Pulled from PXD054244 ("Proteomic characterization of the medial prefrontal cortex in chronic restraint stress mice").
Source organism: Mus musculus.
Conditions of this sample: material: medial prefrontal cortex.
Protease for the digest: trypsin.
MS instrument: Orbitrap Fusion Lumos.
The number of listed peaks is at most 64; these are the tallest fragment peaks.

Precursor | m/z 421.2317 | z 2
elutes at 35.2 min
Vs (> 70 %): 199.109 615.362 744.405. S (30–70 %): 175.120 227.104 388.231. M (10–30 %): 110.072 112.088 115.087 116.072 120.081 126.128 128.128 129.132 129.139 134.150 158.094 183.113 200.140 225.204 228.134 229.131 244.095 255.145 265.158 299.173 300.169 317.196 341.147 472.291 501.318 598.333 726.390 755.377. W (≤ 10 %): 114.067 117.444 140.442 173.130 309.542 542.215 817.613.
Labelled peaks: 175.120 = y1+ | 317.196 = y3+ | 388.231 = y4+ | 501.318 = y5+ | 615.362 = y6+ | 744.405 = y7+ | 227.104 = b2+ | 341.147 = b3+ | 158.094 = y1-NH3+ | 229.131 = y2-NH3+ | 300.169 = y3-NH3+ | 598.333 = y6-NH3+ | 726.390 = y7-H2O+ | 199.109 = a2+ | 200.140 = internal NI-CO | 228.134 = internal NI | 244.095 = internal EN | 299.173 = internal NIA | 112.088 = immonium R-NH3
Leading candidate: PENIAAAR (99%)
Calculated monoisotopic mass: 840.4454 Da
Precursor error: +4.1 ppm
Explained intensity: 71%
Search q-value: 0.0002
Protein: Microtubule-associated protein 1A (Map1a, Q9QYR6)
Residues: 634-641
Species: Mus musculus
Neutral mass: 840.449 Da
Termini: one end was not made by the enzyme